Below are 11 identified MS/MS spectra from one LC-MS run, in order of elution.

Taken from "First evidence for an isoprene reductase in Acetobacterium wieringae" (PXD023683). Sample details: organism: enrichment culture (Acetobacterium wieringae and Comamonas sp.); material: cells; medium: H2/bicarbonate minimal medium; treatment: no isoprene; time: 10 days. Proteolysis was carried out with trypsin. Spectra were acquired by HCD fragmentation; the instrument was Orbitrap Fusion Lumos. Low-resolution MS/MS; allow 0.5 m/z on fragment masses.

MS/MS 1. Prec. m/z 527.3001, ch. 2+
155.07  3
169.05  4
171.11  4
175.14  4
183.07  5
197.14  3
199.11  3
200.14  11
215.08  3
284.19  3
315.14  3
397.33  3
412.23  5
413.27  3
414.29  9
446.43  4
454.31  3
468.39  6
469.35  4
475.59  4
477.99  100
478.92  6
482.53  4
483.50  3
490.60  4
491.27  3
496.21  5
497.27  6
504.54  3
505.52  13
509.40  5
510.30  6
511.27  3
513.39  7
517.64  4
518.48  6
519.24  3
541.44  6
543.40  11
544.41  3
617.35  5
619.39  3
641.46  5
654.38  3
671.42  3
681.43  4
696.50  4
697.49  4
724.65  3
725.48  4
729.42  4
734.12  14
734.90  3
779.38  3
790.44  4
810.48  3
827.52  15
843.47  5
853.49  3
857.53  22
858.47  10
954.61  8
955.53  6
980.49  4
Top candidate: VPGEQPVTVK (98%)
Elemental formula: C47H80N12O15
Precursor error: -0.9 ppm
Interpreted peaks: 197.14 b2 | 446.43 y4 | 477.99 y9++ | 543.40 y5 | 544.41 y5 13C | 654.38 y6-NH3 | 671.42 y6 | 790.44 b8-H2O | 857.53 y8 | 858.47 y8 13C | 954.61 y9

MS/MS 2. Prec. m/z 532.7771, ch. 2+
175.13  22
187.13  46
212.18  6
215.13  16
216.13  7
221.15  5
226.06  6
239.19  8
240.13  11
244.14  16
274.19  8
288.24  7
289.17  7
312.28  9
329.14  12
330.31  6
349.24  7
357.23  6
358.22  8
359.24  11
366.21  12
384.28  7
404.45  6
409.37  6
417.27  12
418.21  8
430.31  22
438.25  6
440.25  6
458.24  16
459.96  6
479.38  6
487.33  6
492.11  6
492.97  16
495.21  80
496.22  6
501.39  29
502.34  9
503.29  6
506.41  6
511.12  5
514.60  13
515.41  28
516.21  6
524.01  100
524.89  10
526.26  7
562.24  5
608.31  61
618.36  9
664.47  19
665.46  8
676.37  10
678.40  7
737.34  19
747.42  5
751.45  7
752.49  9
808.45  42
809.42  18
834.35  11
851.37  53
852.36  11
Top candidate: QQGSYAAAIR (99%)
Elemental formula: C45H73N15O15
Precursor error: -1.3 ppm
Interpreted peaks: 175.13 y1 | 239.19 b2-H2O | 240.13 b2-NH3 | 288.24 y2 | 359.24 y3 | 384.28 b4-NH3 | 430.31 y4 | 501.39 y5 | 502.34 y5 13C | 524.01 precursor-H2O++ | 618.36 b6-NH3 | 664.47 y6 | 665.46 y6 13C | 751.45 y7 | 808.45 y8 | 809.42 y8 13C

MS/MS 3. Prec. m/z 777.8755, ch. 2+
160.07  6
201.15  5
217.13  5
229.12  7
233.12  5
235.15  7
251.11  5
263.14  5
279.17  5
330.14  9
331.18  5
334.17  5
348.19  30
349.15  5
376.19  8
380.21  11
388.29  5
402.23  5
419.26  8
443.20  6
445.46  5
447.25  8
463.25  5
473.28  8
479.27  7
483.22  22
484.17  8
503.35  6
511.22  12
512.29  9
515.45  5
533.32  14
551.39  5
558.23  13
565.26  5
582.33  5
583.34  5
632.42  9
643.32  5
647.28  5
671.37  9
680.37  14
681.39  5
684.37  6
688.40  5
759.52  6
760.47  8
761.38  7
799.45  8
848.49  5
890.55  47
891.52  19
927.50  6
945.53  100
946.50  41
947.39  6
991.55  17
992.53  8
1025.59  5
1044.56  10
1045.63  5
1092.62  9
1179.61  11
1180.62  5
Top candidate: VEM(ox)STTPIFGGASNK (99%)
Elemental formula: C66H107N17O24S
Precursor error: -2.0 ppm
Interpreted peaks: 201.15 a2 | 229.12 b2 | 330.14 y3-H2O | 348.19 y3 or a3 | 376.19 b3 | 402.23 y4-NH3 | 419.26 y4 | 463.25 b4 | 533.32 y6 | 647.28 b6-H2O | 680.37 y7 | 681.39 y7 13C | 890.55 y9 | 891.52 y9 13C | 991.55 y10 | 992.53 y10 13C | 1092.62 y11 | 1179.61 y12 | 1180.62 y12 13C

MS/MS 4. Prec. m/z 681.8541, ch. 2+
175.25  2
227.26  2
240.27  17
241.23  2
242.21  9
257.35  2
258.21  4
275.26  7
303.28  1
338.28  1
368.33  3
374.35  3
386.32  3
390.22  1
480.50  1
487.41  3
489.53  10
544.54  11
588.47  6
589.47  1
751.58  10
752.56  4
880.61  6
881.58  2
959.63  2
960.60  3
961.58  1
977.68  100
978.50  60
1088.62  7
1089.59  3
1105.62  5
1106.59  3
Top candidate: GSLQPEYTLAQR (99%)
Elemental formula: C59H95N17O20
Precursor error: -0.2 ppm
Interpreted peaks: 175.25 y1 | 240.27 b3-H2O | 258.21 b3 | 303.28 y2 | 368.33 b4-H2O | 374.35 y3 | 386.32 b4 | 487.41 y4 | 489.53 y8++ | 544.54 y9-H2O++ | 588.47 y5 | 589.47 y5 13C | 751.58 y6 | 752.56 y6 13C | 880.61 y7 | 881.58 y7 13C | 959.63 y8-H2O | 960.60 y8-NH3 | 977.68 y8 | 978.50 y8 13C | 1088.62 y9-NH3 | 1089.59 y9-NH3 13C | 1105.62 y9 | 1106.59 y9 13C

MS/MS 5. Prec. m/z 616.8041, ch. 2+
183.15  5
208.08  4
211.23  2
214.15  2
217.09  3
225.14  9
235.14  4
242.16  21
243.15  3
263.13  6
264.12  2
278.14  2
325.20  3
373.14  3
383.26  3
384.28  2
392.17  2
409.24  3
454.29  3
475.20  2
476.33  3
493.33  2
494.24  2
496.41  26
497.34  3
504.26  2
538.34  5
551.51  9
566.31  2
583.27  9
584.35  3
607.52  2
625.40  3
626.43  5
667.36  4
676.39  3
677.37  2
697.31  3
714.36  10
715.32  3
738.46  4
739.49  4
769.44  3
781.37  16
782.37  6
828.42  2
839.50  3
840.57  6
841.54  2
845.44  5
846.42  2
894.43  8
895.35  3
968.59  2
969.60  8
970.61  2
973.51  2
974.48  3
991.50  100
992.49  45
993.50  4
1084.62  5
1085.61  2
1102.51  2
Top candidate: IQPLNEEMMK (99%)
Elemental formula: C52H89N13O17S2
Precursor error: -0.4 ppm
Interpreted peaks: 214.15 a2 | 225.14 b2-NH3 | 242.16 b2 | 278.14 y2 | 392.17 y3-NH3 | 409.24 y3 | 496.41 y8++ | 551.51 y9-H2O++ | 566.31 b5 | 667.36 y5 | 781.37 y6 | 782.37 y6 13C | 894.43 y7 | 895.35 y7 13C | 973.51 y8-H2O | 974.48 y8-NH3 | 991.50 y8 | 992.49 y8 13C | 1102.51 y9-NH3

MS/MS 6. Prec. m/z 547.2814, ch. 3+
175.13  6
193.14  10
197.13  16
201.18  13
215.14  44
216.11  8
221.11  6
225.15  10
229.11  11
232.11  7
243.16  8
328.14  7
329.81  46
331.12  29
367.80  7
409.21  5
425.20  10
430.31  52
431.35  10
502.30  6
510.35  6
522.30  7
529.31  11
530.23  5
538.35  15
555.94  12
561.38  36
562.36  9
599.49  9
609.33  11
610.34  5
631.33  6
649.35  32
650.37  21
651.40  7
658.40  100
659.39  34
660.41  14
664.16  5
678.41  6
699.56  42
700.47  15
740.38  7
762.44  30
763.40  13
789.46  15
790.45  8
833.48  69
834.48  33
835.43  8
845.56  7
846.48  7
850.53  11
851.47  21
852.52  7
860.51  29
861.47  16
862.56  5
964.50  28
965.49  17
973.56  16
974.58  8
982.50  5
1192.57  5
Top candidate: EIAESHLAMPMVVGR (99%)
Elemental formula: C70H118N20O21S2
Precursor error: +0.1 ppm
Interpreted peaks: 175.13 y1 | 215.14 a2 | 225.15 b2-H2O | 232.11 y2 | 243.16 b2 | 329.81 y6++ | 331.12 y3 | 425.20 b4-H2O | 430.31 y4 | 431.35 y4 13C | 502.30 a5 | 555.94 y10++ | 561.38 y5 | 562.36 y5 13C | 599.49 y11++ | 649.35 b6-H2O | 658.40 y6 | 659.39 y6 13C | 664.16 y12++ | 699.56 y13++ | 762.44 b7-H2O | 763.40 b7-H2O 13C | 789.46 y7 | 790.45 y7 13C | 833.48 b8-H2O | 834.48 b8-H2O 13C | 851.47 b8 | 852.52 b8 13C | 860.51 y8 | 861.47 y8 13C | 964.50 b9-H2O | 965.49 b9-H2O 13C | 973.56 y9 | 974.58 y9 13C | 982.50 b9 | 1192.57 b11-H2O

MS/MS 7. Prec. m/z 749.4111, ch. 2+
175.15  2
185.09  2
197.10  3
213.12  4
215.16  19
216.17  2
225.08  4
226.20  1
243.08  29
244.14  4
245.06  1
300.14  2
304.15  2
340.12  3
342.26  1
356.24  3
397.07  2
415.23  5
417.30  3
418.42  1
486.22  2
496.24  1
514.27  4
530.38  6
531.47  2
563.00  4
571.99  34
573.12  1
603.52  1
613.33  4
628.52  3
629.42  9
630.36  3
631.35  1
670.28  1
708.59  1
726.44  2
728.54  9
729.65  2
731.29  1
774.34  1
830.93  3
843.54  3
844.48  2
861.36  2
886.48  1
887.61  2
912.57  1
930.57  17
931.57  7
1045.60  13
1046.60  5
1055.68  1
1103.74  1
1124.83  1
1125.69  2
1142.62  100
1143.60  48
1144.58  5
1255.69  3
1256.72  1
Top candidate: ELIPDSDVVLLER (99%)
Elemental formula: C66H112N16O23
Precursor error: -0.7 ppm
Interpreted peaks: 175.15 y1 | 215.16 a2 | 225.08 b2-H2O | 243.08 b2 | 304.15 y2 | 356.24 b3 | 417.30 y3 | 514.27 y9-H2O++ | 530.38 y4 | 531.47 y4 13C | 563.00 y10-H2O++ | 571.99 y10++ | 628.52 y11++ | 629.42 y5 | 630.36 y5 13C | 728.54 y6 | 729.65 y6 13C | 843.54 y7 | 930.57 y8 | 931.57 y8 13C | 1045.60 y9 | 1046.60 y9 13C | 1142.62 y10 | 1143.60 y10 13C | 1255.69 y11 | 1256.72 y11 13C

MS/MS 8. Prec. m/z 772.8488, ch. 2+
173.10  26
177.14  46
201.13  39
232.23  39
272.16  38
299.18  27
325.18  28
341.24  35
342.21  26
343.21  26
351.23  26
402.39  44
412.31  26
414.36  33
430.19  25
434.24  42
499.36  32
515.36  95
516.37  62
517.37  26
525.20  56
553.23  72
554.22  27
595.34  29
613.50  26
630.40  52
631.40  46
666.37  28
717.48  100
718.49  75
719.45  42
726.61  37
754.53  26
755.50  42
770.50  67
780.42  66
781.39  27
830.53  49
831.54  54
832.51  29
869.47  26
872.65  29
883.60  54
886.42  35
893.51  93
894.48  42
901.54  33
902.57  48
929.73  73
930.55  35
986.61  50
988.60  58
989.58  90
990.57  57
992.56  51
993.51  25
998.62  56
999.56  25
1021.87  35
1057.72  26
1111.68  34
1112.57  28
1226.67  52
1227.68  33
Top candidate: (pyro)-QDYYVINAEDFGK (90%)
Elemental formula: C71H97N15O24
Precursor error: -0.0 ppm
Interpreted peaks: 351.23 y3 | 553.23 b4 | 554.22 b4 13C | 595.34 y5 | 666.37 y6 | 717.48 y12++ | 780.42 y7 | 781.39 y7 13C | 893.51 y8 | 894.48 y8 13C | 992.56 y9 | 993.51 y9 13C

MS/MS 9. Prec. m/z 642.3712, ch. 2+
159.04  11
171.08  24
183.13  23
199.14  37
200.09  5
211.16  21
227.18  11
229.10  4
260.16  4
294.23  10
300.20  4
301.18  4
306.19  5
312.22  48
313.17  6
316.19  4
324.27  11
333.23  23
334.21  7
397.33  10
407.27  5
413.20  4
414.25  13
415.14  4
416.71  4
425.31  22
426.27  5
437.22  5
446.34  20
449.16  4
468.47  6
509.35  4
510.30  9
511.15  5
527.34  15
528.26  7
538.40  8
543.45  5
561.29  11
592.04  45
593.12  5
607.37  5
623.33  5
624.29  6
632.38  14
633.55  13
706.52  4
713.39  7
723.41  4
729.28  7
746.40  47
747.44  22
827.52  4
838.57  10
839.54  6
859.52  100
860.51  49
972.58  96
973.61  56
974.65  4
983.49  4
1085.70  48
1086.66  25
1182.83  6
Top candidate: TPIILNADLWK (99%)
Elemental formula: C61H98N14O16
Precursor error: -0.5 ppm
Interpreted peaks: 159.04 immonium W | 171.08 a2 | 199.14 b2 | 294.23 b3-H2O | 312.22 b3 | 316.19 y2-NH3 | 333.23 y2 | 397.33 a4 | 407.27 b4-H2O | 425.31 b4 | 426.27 b4 13C | 446.34 y3 | 538.40 b5 | 561.29 y4 | 592.04 y10++ | 632.38 y5 | 706.52 b7-NH3 | 723.41 b7 | 746.40 y6 | 747.44 y6 13C | 838.57 b8 | 839.54 b8 13C | 859.52 y7 | 860.51 y7 13C | 972.58 y8 | 973.61 y8 13C | 1085.70 y9 | 1086.66 y9 13C | 1182.83 y10

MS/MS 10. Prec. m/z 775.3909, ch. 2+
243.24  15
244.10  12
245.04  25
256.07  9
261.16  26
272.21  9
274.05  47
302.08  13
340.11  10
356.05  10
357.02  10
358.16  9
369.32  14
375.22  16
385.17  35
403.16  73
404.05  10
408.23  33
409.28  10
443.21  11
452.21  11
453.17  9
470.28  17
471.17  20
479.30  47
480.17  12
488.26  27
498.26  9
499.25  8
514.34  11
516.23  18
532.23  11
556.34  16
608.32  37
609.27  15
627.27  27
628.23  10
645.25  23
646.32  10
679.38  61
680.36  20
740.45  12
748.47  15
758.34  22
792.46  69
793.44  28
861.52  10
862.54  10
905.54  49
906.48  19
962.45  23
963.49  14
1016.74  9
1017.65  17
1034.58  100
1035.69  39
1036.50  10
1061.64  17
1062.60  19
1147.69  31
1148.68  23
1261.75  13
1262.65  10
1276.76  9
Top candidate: TGDEIEILAEAFNK (99%)
Elemental formula: C68H108N16O25
Precursor error: +0.1 ppm
Interpreted peaks: 243.24 y2-H2O | 256.07 b3-H2O | 261.16 y2 | 274.05 b3 | 375.22 a4 | 385.17 b4-H2O | 403.16 b4 | 404.05 b4 13C | 408.23 y3 | 409.28 y3 13C | 479.30 y4 | 480.17 y4 13C | 488.26 a5 | 498.26 b5-H2O | 516.23 b5 | 608.32 y5 | 609.27 y5 13C | 627.27 b6-H2O | 628.23 b6-H2O 13C | 645.25 b6 | 646.32 b6 13C | 679.38 y6 | 680.36 y6 13C | 740.45 b7-H2O | 758.34 b7 | 792.46 y7 | 793.44 y7 13C | 905.54 y8 | 906.48 y8 13C | 1034.58 y9 | 1035.69 y9 13C | 1147.69 y10 | 1148.68 y10 13C | 1276.76 y11

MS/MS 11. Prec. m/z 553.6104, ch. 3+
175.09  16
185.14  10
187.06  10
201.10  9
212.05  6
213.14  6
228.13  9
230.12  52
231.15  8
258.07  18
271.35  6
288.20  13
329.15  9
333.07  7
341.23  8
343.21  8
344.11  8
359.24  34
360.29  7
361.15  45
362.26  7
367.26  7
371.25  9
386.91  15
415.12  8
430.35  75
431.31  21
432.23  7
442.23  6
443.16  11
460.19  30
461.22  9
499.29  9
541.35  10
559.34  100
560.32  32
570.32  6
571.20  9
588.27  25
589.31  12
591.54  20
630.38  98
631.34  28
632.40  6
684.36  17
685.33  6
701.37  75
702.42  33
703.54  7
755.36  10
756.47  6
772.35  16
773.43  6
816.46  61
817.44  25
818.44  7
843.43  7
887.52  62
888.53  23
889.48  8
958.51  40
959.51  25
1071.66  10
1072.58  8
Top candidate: DNMVQIAADAAEAAIR (99%)
Elemental formula: C68H115N21O25S
Precursor error: +0.0 ppm
Interpreted peaks: 175.09 y1 | 212.05 b2-H2O | 230.12 b2 | 288.20 y2 | 333.07 a3 | 341.23 y3-H2O | 343.21 b3-H2O | 359.24 y3 | 360.29 y3 13C | 361.15 b3 | 362.26 b3 13C | 430.35 y4 | 431.31 y4 13C | 442.23 b4-H2O | 443.16 b4-NH3 | 460.19 b4 | 461.22 b4 13C | 541.35 y5-H2O | 559.34 y5 | 560.32 y5 13C | 570.32 b5-H2O | 571.20 b5-NH3 | 588.27 b5 | 589.31 b5 13C | 591.54 y12-H2O++ | 630.38 y6 | 631.34 y6 13C | 684.36 b6-NH3 or y7-NH3 | 701.37 y7 or b6 | 755.36 b7-NH3 | 756.47 b7-NH3 13C | 772.35 b7 | 773.43 b7 13C | 816.46 y8 | 817.44 y8 13C | 843.43 b8 | 887.52 y9 | 888.53 y9 13C | 958.51 y10 | 959.51 y10 13C | 1071.66 y11 | 1072.58 y11 13C